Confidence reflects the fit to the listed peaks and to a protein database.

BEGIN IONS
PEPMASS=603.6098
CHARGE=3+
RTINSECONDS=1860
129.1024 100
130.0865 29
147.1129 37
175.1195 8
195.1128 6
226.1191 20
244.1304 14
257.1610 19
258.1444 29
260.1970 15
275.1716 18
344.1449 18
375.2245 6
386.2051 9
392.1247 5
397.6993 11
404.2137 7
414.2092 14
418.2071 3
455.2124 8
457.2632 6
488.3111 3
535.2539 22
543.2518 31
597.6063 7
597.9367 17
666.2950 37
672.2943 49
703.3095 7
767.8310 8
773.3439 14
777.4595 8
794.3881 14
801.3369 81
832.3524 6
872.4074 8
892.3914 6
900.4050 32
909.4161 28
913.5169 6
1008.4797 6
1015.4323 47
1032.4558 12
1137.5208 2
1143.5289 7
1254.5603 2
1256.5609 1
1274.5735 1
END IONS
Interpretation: RQEEEEVDKMMEQK
Assignment confidence: high
Other possibilities: -
Modifications: none
Monoisotopic mass: 1807.8080 Da
Precursor error: -0.3 ppm
Organism: Mus musculus
Measured neutral mass: 1807.808 Da
Stretches of unproven order: R1-E3
Ion assignments: 129.10: y1-H2O, 801.34: b6, 672.29: b5, 1015.43: b8, 147.11: y1, 666.30: y5, 900.41: b7, 543.25: b4, 258.14: y2-NH3, 130.09: y1-NH3, 909.42: y7, 535.25: y4, 257.16: y2-H2O, 275.17: y2, 344.14: int EVD, 597.94: precursor-NH3+++, 414.21: b3, 244.13: int DK, 794.39: y6, 773.34: a6, 397.70: y6++, 386.21: y3-H2O, 872.41: a7, 767.83: b12++, 455.21: y7++, 1143.53: b9, 597.61: precursor-H2O+++, 404.21: y3, 703.31: b11++, 892.39: y7-NH3, 1008.48: y8, 1137.52: y9, 1256.56: b10-H2O, 1274.57: b10

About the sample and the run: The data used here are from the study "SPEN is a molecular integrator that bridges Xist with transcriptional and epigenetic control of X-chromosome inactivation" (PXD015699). The material is from Mus musculus. Recorded for this sample: material: nuclear extract; extract: GFP-trap immunoprecipitate. Peptides were produced with trypsin as the protease. MS/MS on Q Exactive HF-X, fragmentation by HCD.